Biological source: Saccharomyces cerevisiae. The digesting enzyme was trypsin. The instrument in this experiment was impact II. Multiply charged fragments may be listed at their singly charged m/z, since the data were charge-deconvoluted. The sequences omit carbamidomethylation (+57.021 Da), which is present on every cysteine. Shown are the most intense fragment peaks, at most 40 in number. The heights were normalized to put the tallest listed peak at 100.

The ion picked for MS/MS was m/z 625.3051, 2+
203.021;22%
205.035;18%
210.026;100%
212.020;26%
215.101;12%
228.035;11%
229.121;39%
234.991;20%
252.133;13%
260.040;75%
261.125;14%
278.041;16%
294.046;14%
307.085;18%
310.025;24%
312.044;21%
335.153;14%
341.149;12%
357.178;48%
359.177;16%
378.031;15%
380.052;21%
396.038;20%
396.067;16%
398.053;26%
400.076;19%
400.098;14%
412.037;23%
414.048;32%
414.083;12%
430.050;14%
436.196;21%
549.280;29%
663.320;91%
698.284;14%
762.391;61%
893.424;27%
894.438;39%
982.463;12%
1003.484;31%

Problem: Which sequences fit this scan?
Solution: DLQMVNITCR - 99%

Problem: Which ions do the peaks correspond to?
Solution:
m/z 229.121: b2
m/z 335.153: y2
m/z 357.178: b3
m/z 359.177: QMV internal
m/z 436.196: y3
m/z 549.280: y4
m/z 663.320: y5
m/z 762.391: y6
m/z 893.424: y7
m/z 1003.484: y8-H2O

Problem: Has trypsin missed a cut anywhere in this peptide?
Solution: None present.